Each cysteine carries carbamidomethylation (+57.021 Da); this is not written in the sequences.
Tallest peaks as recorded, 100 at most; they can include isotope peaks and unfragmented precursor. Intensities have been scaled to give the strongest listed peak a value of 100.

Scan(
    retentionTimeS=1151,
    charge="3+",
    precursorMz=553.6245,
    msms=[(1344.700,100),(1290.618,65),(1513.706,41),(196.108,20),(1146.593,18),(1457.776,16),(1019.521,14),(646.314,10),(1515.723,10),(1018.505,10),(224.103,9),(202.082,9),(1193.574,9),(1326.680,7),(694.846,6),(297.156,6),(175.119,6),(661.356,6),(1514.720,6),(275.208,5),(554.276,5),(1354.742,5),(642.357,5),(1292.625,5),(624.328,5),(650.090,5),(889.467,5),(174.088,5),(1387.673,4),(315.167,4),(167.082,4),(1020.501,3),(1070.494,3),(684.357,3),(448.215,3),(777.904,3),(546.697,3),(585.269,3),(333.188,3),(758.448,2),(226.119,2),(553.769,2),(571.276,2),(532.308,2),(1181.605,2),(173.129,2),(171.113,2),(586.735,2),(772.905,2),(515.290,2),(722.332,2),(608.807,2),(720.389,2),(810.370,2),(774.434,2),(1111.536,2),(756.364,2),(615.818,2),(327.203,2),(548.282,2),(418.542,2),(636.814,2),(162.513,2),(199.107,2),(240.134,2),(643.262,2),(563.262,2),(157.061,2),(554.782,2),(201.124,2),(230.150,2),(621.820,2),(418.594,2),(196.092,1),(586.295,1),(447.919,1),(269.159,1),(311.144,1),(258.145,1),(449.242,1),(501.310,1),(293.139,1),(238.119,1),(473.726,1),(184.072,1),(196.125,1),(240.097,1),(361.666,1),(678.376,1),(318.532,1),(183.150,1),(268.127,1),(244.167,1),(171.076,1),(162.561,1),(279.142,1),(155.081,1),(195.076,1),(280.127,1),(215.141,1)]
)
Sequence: NSLPTKEDIEQEKK (secure, 99%)
Backbone bonds with an ion: 11 of 13
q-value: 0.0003
Protein match: Thymosin beta (LOC113113558, A0A6P6QQA6)
Position in protein: 27-40
Measured neutral mass: 1657.852 Da
Stretches of unproven order: Q11-E12
Annotation:
mz,ion
275.21,y2
532.31,y4
661.36,y5
774.43,y6
889.47,y7
1018.51,y8
1146.59,y9
624.33,y10++
1344.70,y11
1457.78,y12
772.91,y13++
202.08,b2
315.17,b3
258.15,y4-NH3++
615.82,y10-NH3++
1326.68,y11-H2O
720.39,y12-H2O++
184.07,b2-H2O
297.16,b3-H2O
174.09,a2
171.11,int(PT-CO)
173.13,int(SL-CO)
199.11,int(PT)
201.12,int(SL)
230.15,int(TK)
327.20,int(PTK)
571.28,int(PTKED)
684.36,int(PTKEDI)

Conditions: organism=Carassius carassius. Sample conditions: material: brain; extract: phosphopeptides (TiO2 enrichment). The proteins had been digested by trypsin. Measurements were performed with Q Exactive as the instrument.